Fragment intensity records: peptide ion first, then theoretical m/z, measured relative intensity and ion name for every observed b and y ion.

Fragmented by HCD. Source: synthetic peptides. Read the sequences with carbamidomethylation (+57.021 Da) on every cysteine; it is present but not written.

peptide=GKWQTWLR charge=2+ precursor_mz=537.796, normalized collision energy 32
(175.119, 135) = y1;
(186.124, 438) = b2;
(288.203, 55) = y2;
(372.203, 163) = b3;
(394.198, 2) = b6^2;
(445.238, 30) = y6^2;
(474.282, 114) = y3;
(500.262, 28) = b4;
(509.285, 88) = y7^2;
(575.330, 360) = y4;
(601.309, 8) = b5;
(703.389, 524) = y5;
(787.389, 7) = b6;
(889.468, 1000) = y6;
(900.473, 10) = b7

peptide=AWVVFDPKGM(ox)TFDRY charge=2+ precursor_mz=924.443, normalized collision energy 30
(182.081, 5) = y1;
(258.124, 1000) = b2;
(338.182, 156) = y2;
(357.192, 822) = b3;
(453.209, 15) = y3;
(456.261, 190) = b4;
(517.242, 12) = y8^2;
(565.769, 266) = y9^2;
(574.284, 3) = b10^2;
(600.278, 33) = y4;
(603.329, 37) = b5;
(623.282, 30) = y10^2;
(696.816, 61) = y11^2;
(701.325, 33) = y5;
(718.356, 60) = b6;
(746.350, 107) = y12^2;
(795.885, 90) = y13^2;
(833.906, 12) = b14^2;
(848.361, 12) = y6;
(888.924, 22) = y14^2;
(905.382, 67) = y7;
(1000.525, 5) = b9;
(1033.477, 14) = y8;
(1130.530, 415) = y9;
(1147.560, 4) = b10;
(1245.557, 94) = y10;
(1392.625, 119) = y11;
(1491.694, 67) = y12;
(1510.703, 11) = b13;
(1590.762, 21) = y13

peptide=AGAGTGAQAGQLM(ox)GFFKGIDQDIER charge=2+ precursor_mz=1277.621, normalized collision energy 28
(175.119, 458) = y1;
(304.162, 143) = y2;
(417.246, 698) = y3;
(614.289, 217) = b8;
(660.331, 1000) = y5;
(685.326, 216) = b9;
(775.358, 453) = y6;
(870.406, 312) = b11;
(945.464, 865) = y8;
(983.490, 150) = b12;
(1073.559, 277) = y9;
(1099.039, 123) = y20^2;
(1130.526, 140) = b13;
(1424.717, 326) = y12

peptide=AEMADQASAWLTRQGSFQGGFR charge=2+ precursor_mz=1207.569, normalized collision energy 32
(175.119, 73) = y1;
(201.087, 40) = b2;
(332.127, 24) = b3;
(403.165, 18) = b4;
(436.230, 34) = y4;
(518.192, 33) = b5;
(711.357, 18) = y6;
(717.287, 19) = b7;
(770.394, 27) = y13^2;
(798.389, 17) = y7;
(805.913, 30) = y14^2;
(849.429, 26) = y15^2;
(855.411, 46) = y8;
(884.948, 27) = y16^2;
(948.977, 1000) = y17^2;
(983.469, 65) = y9;
(1006.490, 29) = y18^2;
(1107.529, 230) = y20^2;
(1139.570, 19) = y10

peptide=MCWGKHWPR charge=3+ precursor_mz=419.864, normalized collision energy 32
(175.119, 469) = y1;
(272.172, 1000) = y2;
(292.078, 184) = b2;
(298.159, 481) = y4^2;
(362.206, 73) = y5^2;
(390.717, 315) = y6^2;
(458.251, 887) = y3;
(483.756, 429) = y7^2;
(535.179, 10) = b4;
(563.772, 460) = y8^2;
(595.310, 901) = y4;
(723.405, 156) = y5;
(780.426, 770) = y6;
(966.506, 45) = y7

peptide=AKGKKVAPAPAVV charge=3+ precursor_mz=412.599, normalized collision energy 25
(118.086, 381) = y1;
(200.139, 58) = b2;
(217.155, 53) = y2;
(257.161, 3) = b3;
(342.232, 4) = b7^2;
(385.256, 9) = b4;
(390.758, 22) = b8^2;
(426.271, 150) = y9^2;
(426.277, 150) = b9^2;
(474.803, 125) = b10^2;
(510.322, 1000) = b11^2;
(559.856, 484) = b12^2;
(612.419, 6) = b6;
(683.456, 24) = b7;
(780.509, 15) = b8;
(851.535, 71) = y9;
(851.546, 71) = b9;
(948.599, 3) = b10;
(1019.636, 27) = b11